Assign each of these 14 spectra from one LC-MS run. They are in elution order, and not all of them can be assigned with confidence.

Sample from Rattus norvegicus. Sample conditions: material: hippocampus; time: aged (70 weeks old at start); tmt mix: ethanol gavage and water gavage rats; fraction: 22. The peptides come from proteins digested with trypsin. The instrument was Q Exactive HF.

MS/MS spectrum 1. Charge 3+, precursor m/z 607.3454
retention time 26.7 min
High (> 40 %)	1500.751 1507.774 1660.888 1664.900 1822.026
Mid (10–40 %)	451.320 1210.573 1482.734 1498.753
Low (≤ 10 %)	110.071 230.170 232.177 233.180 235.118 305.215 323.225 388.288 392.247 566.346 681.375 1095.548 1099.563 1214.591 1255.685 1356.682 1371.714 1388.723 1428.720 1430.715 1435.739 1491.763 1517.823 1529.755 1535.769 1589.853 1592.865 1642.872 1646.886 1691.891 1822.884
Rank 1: [+304.2071]-SK[+304.2071]GEEDDK[+304.2071] - 0.90
Formula: C59[13C]21H133N13[15N]6O27
Calculated mass: 1819.0145 Da
Bonds covered: 4 of 7
Residues the ladder does not order: K2-E5
Identified fragments: 451.320 (y1+), 566.346 (y2+), 681.375 (y3+), 392.247 (b1+), 305.215 (intact tag)

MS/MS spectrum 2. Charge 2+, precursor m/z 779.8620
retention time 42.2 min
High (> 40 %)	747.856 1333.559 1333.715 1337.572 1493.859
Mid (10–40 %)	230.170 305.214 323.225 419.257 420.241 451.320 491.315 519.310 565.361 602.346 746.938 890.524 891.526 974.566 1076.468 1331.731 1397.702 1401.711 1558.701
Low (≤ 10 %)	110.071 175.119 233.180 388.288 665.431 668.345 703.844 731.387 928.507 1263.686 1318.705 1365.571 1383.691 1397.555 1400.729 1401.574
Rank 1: [+304.2071]-NPAM[+15.9949]MQEMMR - 0.20; else [+304.2071]-NPAMM[+15.9949]QEMMR - 0.15; else [+304.2071]-NPAMMQEM[+15.9949]MR - 0.15; else [+304.2071]-NPAMMQEMM[+15.9949]R - 0.10
The peaks do not settle the modification site.
Identified fragments (top candidate): 175.119 (y1+), 419.257 (b1+), 1076.468 (y9-CH4SO+), 305.214 (intact tag)

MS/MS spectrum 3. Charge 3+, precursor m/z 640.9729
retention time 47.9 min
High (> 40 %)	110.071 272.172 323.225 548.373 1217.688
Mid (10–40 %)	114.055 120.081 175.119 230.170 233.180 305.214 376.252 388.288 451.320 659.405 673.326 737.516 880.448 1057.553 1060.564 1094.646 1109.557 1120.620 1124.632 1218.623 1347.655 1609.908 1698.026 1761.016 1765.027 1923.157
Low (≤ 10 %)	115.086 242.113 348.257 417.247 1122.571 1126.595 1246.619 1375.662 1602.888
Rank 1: [+42.0106]-AQPSSPGGEGPQLGATGDPR - 0.90
Formula: C79H125N25O31
Calculated mass: 1919.8973 Da
Bonds covered: 5 of 19
Residues the ladder does not order: P3-L13, G14-D18
Identified fragments: 175.119 (y1+), 272.172 (y2+), 673.326 (y7+), 114.055 (b1+), 242.113 (b2+)

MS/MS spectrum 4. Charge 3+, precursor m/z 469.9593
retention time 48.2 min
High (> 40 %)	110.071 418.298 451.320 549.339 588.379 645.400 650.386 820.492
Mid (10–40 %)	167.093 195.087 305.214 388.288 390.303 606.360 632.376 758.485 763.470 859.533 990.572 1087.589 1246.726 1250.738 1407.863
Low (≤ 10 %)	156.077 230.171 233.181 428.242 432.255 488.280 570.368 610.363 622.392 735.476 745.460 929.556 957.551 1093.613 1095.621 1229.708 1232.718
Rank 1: [+304.2071]-IMTLGHK[+304.2071] - 0.99
Formula: C51[13C]14H112N12[15N]4O15S
Calculated mass: 1406.8565 Da
Bonds covered: 6 of 6
Residues the ladder does not order: none
Identified fragments: 451.320 (y1+), 588.379 (y2+), 645.400 (y3+), 758.485 (y4+), 859.533 (y5+), 990.572 (y6+), 418.298 (b1+), 549.339 (b2+), 650.386 (b3+), 763.470 (b4+), 820.492 (b5+), 957.551 (b6+), 570.368 (y2-H2O+), 632.376 (b3-H2O+), 745.460 (b4-H2O+), 390.303 (a1+), 622.392 (a3+), 735.476 (a4+), 929.556 (a6+), 1407.863 (prec+), 167.093 (internal-GH-CO), 195.087 (internal-GH), 110.071 (H immonium), 305.214 (intact tag)

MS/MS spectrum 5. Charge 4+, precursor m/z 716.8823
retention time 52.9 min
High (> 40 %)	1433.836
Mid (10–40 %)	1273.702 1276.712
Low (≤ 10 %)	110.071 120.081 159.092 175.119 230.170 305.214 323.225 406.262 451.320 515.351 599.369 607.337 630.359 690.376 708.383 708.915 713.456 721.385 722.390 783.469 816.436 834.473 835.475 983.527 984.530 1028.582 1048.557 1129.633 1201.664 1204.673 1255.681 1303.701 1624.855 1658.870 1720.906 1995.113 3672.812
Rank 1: [+304.2071]-SSGATPVSGPPPPAVSSTPAGQPTAVSR - 0.60
Identified fragments: 175.119 (y1+), 630.359 (y6+), 983.527 (y10+), 607.337 (b4+), 708.383 (b5+), 1048.557 (b9+), 690.376 (b5-H2O+), 305.214 (intact tag)

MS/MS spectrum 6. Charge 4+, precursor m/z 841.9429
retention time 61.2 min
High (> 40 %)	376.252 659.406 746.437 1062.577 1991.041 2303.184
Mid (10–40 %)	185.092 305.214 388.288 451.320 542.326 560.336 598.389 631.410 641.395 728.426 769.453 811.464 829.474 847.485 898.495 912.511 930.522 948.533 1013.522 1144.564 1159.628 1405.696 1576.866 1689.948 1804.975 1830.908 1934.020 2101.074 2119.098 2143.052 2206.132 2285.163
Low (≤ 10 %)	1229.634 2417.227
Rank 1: [+304.2071]-APSVSTTNPSQGEDLK[+304.2071]MDEGNFK[+304.2071] - 0.99
Formula: C126[13C]21H237N31[15N]6O49S
Calculated mass: 3363.7438 Da
Bonds covered: 20 of 22
Residues the ladder does not order: P2-S3, G20-N21
Identified fragments: 451.320 (y1+), 598.389 (y2+), 769.453 (y4+), 898.495 (y5+), 1013.522 (y6+), 1144.564 (y7+), 1576.866 (y8+), 1689.948 (y9+), 1804.975 (y10+), 1934.020 (y11+), 1991.041 (y12+), 2119.098 (y13+), 2206.132 (y14+), 2303.184 (y15+), 2417.227 (y16+), 376.252 (b1+), 560.336 (b3+), 659.406 (b4+), 746.437 (b5+), 847.485 (b6+), 948.533 (b7+), 1062.577 (b8+), 1159.628 (b9+), 2101.074 (y13-H2O+), 2285.163 (y15-H2O+), 542.326 (b3-H2O+), 641.395 (b4-H2O+), 728.426 (b5-H2O+), 829.474 (b6-H2O+), 930.522 (b7-H2O+), 1229.634 (b10-NH3+), 631.410 (a4+), 185.092 (internal-PS), 305.214 (intact tag)

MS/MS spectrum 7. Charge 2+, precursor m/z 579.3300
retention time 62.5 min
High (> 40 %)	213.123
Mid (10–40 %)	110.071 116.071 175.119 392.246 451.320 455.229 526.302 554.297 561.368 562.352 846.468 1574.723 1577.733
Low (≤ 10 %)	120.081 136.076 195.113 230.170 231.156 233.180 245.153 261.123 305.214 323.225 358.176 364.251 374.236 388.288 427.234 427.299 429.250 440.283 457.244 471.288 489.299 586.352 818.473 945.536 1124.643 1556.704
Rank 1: [+304.2071]-SPPPYVPP - 0.99
Formula: C50[13C]7H85N9[15N]2O14
Calculated mass: 1156.6453 Da
Bonds covered: 6 of 7
Residues the ladder does not order: P4-Y5
Identified fragments: 116.071 (y1+), 213.123 (y2+), 392.246 (b1+), 489.299 (b2+), 586.352 (b3+), 846.468 (b5+), 945.536 (b6+), 195.113 (y2-H2O+), 457.244 (y4-H2O+), 471.288 (b2-H2O+), 364.251 (a1+), 818.473 (a5+), 261.123 (internal-PY), 358.176 (internal-PPY), 455.229 (internal-PPPY), 554.297 (internal-PPPYV), 136.076 (Y immonium), 305.214 (intact tag)

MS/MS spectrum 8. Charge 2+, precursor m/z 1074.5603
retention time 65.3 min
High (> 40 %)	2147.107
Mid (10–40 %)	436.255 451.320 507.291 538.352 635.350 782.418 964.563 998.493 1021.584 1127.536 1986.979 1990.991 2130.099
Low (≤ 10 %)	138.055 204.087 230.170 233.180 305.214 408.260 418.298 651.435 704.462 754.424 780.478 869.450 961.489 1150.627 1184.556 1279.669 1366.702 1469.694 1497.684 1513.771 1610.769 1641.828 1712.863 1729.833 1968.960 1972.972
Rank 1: [+304.2071]-MAQFSEEGPSELSK[+304.2071] - 0.99
Formula: C81[13C]14H152N18[15N]4O31S
Calculated mass: 2147.1066 Da
Bonds covered: 12 of 13
Residues the ladder does not order: P9-S10
Identified fragments: 451.320 (y1+), 538.352 (y2+), 651.435 (y3+), 780.478 (y4+), 964.563 (y6+), 1021.584 (y7+), 1150.627 (y8+), 1279.669 (y9+), 1366.702 (y10+), 1513.771 (y11+), 1641.828 (y12+), 1712.863 (y13+), 436.255 (b1+), 507.291 (b2+), 635.350 (b3+), 782.418 (b4+), 869.450 (b5+), 998.493 (b6+), 1127.536 (b7+), 1184.556 (b8+), 1497.684 (b11+), 1610.769 (b12+), 408.260 (a1+), 754.424 (a4+), 1469.694 (a11+), 305.214 (intact tag)

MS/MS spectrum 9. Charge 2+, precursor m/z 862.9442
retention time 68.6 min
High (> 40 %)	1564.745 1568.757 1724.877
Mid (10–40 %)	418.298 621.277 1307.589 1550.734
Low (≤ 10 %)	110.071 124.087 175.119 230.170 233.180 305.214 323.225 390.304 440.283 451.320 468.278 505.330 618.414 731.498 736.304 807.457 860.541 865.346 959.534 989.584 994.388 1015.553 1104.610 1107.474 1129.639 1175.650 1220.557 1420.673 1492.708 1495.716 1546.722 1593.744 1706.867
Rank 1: [+304.2071]-LSLLEEDAQSC[+57.0215]R - 0.99
Formula: C65[13C]7H122N18[15N]2O26S
Calculated mass: 1723.8735 Da
Bonds covered: 9 of 11
Residues the ladder does not order: Q9-C11
Identified fragments: 175.119 (y1+), 621.277 (y5+), 736.304 (y6+), 865.346 (y7+), 994.388 (y8+), 1107.474 (y9+), 1220.557 (y10+), 1307.589 (y11+), 418.298 (b1+), 505.330 (b2+), 618.414 (b3+), 731.498 (b4+), 860.541 (b5+), 989.584 (b6+), 1104.610 (b7+), 1175.650 (b8+), 390.304 (a1+), 1724.877 (prec+), 305.214 (intact tag)

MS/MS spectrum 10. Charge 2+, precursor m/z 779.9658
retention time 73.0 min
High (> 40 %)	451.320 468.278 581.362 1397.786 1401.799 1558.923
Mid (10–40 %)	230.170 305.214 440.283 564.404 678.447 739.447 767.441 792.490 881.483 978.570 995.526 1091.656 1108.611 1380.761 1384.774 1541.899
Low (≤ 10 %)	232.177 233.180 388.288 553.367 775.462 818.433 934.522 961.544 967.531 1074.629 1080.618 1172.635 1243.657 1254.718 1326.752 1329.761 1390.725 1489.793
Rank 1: [+304.2071]-YLWNNIK[+304.2071] - 0.99
Formula: C62[13C]14H117N13[15N]4O17
Calculated mass: 1557.9164 Da
Bonds covered: 6 of 6
Residues the ladder does not order: none
Identified fragments: 451.320 (y1+), 564.404 (y2+), 678.447 (y3+), 792.490 (y4+), 978.570 (y5+), 1091.656 (y6+), 468.278 (b1+), 581.362 (b2+), 767.441 (b3+), 881.483 (b4+), 995.526 (b5+), 1108.611 (b6+), 775.462 (y4-NH3+), 961.544 (y5-NH3+), 1074.629 (y6-NH3+), 440.283 (a1+), 553.367 (a2+), 739.447 (a3+), 967.531 (a5+), 1080.618 (a6+), 1558.923 (prec+), 305.214 (intact tag)

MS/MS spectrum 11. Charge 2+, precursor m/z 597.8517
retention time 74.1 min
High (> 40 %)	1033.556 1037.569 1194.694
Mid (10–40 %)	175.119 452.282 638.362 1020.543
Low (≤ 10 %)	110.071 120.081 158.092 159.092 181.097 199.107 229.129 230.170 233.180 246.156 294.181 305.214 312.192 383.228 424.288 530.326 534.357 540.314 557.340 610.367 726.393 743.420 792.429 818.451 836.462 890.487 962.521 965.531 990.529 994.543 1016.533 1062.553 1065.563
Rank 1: [+304.2071]-FWPTIAR - 0.99
Formula: C52[13C]7H88N12[15N]2O12
Calculated mass: 1193.6882 Da
Bonds covered: 5 of 6
Residues the ladder does not order: P3-T4
Identified fragments: 175.119 (y1+), 246.156 (y2+), 557.340 (y5+), 743.420 (y6+), 452.282 (b1+), 638.362 (b2+), 836.462 (b4+), 158.092 (y1-NH3+), 229.129 (y2-NH3+), 540.314 (y5-NH3+), 726.393 (y6-NH3+), 818.451 (b4-H2O+), 424.288 (a1+), 610.367 (a2+), 1194.694 (prec+), 294.181 (internal-PTI-H2O), 312.192 (internal-PTI), 383.228 (internal-PTIA), 120.081 (F immonium), 159.092 (W immonium), 305.214 (intact tag)

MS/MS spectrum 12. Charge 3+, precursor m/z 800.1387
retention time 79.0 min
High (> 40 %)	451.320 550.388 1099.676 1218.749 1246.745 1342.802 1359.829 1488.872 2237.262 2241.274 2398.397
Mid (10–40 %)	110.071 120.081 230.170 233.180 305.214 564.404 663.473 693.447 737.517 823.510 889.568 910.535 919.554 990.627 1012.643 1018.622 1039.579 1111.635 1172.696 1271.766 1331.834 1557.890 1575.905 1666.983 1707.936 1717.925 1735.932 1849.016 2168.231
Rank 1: [+304.2071]-K[+304.2071]FQSFIESC[+57.0215]LVK[+304.2071] - 0.99
Formula: C92[13C]21H183N19[15N]6O28S
Calculated mass: 2397.3912 Da
Bonds covered: 10 of 11
Residues the ladder does not order: F2-Q3
Identified fragments: 451.320 (y1+), 550.388 (y2+), 663.473 (y3+), 823.510 (y4+), 910.535 (y5+), 1039.579 (y6+), 737.517 (b1+), 1012.643 (b3+), 1099.676 (b4+), 1246.745 (b5+), 1359.829 (b6+), 1488.872 (b7+), 1575.905 (b8+), 1735.932 (b9+), 1849.016 (b10+), 1342.802 (b6-NH3+), 1557.890 (b8-H2O+), 1717.925 (b9-H2O+), 1218.749 (a5+), 1331.834 (a6+), 1707.936 (a9+), 2398.397 (prec+), 120.081 (F immonium), 305.214 (intact tag)

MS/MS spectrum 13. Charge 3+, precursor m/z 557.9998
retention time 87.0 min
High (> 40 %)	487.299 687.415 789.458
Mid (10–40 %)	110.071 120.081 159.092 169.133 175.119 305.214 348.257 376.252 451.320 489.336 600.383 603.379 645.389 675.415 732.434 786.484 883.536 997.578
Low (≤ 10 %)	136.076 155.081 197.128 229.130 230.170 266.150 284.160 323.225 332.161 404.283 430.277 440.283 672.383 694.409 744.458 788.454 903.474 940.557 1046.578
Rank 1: [+304.2071]-ALWGGPVSLGAIAR - 0.99
Formula: C71[13C]7H127N19[15N]2O19
Calculated mass: 1670.9793 Da
Bonds covered: 11 of 13
Residues the ladder does not order: A11-A13
Identified fragments: 175.119 (y1+), 430.277 (y4+), 487.299 (y5+), 600.383 (y6+), 687.415 (y7+), 786.484 (y8+), 883.536 (y9+), 940.557 (y10+), 997.578 (y11+), 376.252 (b1+), 489.336 (b2+), 675.415 (b3+), 732.434 (b4+), 789.458 (b5+), 229.130 (y2-NH3+), 348.257 (a1+), 155.081 (internal-GP), 169.133 (internal-PV-CO), 197.128 (internal-PV), 266.150 (internal-PVS-H2O), 284.160 (internal-PVS), 159.092 (W immonium), 305.214 (intact tag)

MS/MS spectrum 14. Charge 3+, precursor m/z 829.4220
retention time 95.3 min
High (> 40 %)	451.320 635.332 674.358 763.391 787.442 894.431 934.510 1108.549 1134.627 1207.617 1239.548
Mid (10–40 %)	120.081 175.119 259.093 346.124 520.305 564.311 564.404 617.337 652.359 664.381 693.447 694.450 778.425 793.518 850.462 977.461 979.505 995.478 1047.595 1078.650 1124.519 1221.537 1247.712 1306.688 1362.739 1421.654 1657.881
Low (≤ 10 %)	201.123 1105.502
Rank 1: [+304.2071]-SQDQMTEDLSLFLGNNTIR - 0.99
Formula: C99[13C]7H173N27[15N]2O37S
Calculated mass: 2485.2443 Da
Bonds covered: 14 of 18
Residues the ladder does not order: S1-Q2, N15-I18
Identified fragments: 175.119 (y1+), 617.337 (y5+), 674.358 (y6+), 787.442 (y7+), 934.510 (y8+), 1047.595 (y9+), 1134.627 (y10+), 1247.712 (y11+), 1362.739 (y12+), 520.305 (b2+), 635.332 (b3+), 763.391 (b4+), 894.431 (b5+), 995.478 (b6+), 1124.519 (b7+), 1239.548 (b8+), 977.461 (b6-H2O+), 1221.537 (b8-H2O+), 1421.654 (b10-H2O+), 201.123 (internal-LS), 346.124 (internal-TED), 120.081 (F immonium)